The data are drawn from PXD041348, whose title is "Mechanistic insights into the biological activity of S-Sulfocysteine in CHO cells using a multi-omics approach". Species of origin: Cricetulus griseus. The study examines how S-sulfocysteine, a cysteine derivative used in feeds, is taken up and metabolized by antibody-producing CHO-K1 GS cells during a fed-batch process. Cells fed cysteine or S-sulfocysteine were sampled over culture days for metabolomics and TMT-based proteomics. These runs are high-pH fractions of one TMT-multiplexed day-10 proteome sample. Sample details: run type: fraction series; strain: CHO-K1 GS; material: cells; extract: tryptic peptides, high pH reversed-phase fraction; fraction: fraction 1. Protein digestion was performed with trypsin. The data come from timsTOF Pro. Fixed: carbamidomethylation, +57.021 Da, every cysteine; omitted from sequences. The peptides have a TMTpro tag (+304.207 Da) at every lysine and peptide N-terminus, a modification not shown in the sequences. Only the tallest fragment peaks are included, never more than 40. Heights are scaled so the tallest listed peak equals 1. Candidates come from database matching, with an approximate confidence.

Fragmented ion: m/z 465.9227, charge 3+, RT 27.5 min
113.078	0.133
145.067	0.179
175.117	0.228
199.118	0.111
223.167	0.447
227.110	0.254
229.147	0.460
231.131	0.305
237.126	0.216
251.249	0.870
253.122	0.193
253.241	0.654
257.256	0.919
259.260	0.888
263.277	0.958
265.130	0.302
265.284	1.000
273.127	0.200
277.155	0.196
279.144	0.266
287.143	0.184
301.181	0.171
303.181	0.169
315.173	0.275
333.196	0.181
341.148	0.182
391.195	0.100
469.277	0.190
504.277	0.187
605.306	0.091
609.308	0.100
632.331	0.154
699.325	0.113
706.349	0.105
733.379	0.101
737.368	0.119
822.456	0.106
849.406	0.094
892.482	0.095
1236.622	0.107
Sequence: SRSEQLTDR
Match confidence: 0.90
Precursor mass error: +1.7 ppm; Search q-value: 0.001; Source protein: Glycerol-3-phosphate dehydrogenase (Gpd2, G3HT22); Taxon: Cricetulus griseus; Observed mass: 1394.746 Da
Ion assignments: y1 175.12, y4 504.28, y5 632.33, y3 391.20, b5 892.48